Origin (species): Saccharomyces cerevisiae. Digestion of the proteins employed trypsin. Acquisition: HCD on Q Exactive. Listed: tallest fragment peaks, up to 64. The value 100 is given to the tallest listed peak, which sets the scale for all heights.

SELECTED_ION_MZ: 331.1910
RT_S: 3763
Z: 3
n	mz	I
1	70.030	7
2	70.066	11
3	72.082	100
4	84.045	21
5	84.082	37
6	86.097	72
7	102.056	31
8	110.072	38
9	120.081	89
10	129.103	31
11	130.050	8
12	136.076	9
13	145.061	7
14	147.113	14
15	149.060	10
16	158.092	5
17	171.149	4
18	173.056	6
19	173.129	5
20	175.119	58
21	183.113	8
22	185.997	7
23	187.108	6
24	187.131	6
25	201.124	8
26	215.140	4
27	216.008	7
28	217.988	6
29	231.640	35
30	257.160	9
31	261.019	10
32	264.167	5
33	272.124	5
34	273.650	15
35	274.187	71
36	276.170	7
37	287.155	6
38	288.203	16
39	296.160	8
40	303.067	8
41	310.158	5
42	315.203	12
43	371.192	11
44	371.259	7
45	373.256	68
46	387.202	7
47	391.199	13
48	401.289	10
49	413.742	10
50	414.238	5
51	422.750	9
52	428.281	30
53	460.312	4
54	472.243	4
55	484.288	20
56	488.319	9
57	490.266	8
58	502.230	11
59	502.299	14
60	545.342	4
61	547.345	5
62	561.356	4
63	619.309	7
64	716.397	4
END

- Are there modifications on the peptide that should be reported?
  None to report.

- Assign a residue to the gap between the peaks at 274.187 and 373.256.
  Gap of 99.069 observed, consistent with residue mass 99.068 for valine (V).

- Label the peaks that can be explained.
  175.119 is y1; 274.187 is y2; 373.256 is y3; 187.131 is y3++; 502.299 is y4; 716.397 is y6; 422.750 is y7++; 276.170 is b2; 391.199 is b3; 490.266 is b4; 619.309 is b5; 310.158 is b5++; 158.092 is y1-NH3; 257.160 is y2-NH3; 484.288 is y4-H2O; 413.742 is y7-H2O++; 414.238 is y7-NH3++; 472.243 is int(KDVE); 72.082 is imm V; 84.045 is imm E-H2O; 84.082 is imm K-NH3; 102.056 is imm E; 120.081 is imm F

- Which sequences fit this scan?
  FKDVEVVR (almost certain)

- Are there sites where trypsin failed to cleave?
  Yes: after K2 (1 in all).

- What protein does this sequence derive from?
  Cell division control protein 73 (CDC73, Q06697), residues 370 to 377.

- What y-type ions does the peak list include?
  y1, y2, y3, y4, y6 and y7.

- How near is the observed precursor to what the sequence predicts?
  Theory gives m/z 331.1906; the error is then +1.3 ppm.